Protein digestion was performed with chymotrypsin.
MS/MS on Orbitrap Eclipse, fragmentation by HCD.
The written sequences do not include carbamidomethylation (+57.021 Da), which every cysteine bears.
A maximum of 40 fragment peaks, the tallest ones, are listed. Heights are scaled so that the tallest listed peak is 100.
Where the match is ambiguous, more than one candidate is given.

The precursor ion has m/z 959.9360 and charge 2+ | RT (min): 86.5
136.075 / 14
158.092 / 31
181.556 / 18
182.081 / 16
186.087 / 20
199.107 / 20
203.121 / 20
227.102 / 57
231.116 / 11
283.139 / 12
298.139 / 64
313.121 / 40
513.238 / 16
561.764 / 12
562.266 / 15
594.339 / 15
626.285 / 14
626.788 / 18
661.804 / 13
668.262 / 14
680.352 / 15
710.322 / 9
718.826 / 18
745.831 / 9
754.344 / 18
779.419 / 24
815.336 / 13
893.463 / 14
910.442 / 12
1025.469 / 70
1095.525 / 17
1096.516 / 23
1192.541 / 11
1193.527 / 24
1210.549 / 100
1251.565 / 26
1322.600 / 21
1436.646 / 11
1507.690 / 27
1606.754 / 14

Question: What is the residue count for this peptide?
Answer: It has 17 residues.

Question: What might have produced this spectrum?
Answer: NAPIFHVNSDDPEAVMY
Posterior probability: 99%
Alternative assignments: none

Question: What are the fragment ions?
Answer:
136.08  Imm-Y
158.09  a2
182.08  y1
186.09  b2
199.11  internal PE-CO
203.12  internal VM-CO
227.10  internal PE
231.12  internal VM
283.14  b3
298.14  internal PEA
313.12  y2
594.34  internal PIFHV
680.35  b6
718.83  b13++
745.83  b14-NH3++
754.34  b14++
779.42  b7
893.46  b8
1095.53  b10
1192.54  b11-H2O
1193.53  b11-NH3
1210.55  b11
1436.65  b13
1507.69  b14
1606.75  b15

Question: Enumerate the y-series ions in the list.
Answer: y1 and y2.

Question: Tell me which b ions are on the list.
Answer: b2, b3, b6, b7, b8, b10, b11, b13, b14 and b15.

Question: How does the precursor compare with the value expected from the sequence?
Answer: The computed m/z is 959.9356; the error is therefore +0.4 ppm.